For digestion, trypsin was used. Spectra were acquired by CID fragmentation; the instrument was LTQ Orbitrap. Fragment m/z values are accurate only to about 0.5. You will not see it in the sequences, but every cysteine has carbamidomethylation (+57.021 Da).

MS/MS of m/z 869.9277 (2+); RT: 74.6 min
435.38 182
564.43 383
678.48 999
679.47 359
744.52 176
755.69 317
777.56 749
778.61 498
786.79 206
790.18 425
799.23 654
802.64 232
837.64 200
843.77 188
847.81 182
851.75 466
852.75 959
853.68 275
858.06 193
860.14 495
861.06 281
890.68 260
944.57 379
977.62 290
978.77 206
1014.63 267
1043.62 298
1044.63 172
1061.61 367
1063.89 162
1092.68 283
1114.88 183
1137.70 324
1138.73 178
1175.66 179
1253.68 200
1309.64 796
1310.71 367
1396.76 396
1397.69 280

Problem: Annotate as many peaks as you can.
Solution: 435.38: y3 +LFR, 564.43: y4 +E, 678.48: y5 +N, 777.56: y6 +V, 890.68: y7 +L, 977.62: y8 +S, 1137.70: y9 +C, 1309.64: y11 +GD, 1396.76: y12 +S, 755.69: y13^2 +L, 799.23: y14^2 +S, 1061.61: b11, 1175.66: b12 +N, 1043.62: b11-18, 679.47: y5 M+1, 978.77: y8 M+1, 1044.63: b11-18 M+1, 1138.73: y9 M+1, 1310.71: y11 M+1, 1397.69: y12 M+1

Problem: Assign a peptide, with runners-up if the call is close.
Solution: AASLSGDCSLVNELFR
Estimated probability: 99%

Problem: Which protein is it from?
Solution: Mitochondrial inner membrane protease ATP23 homolog (Atp23, Q9CWQ3), residues 154 to 169.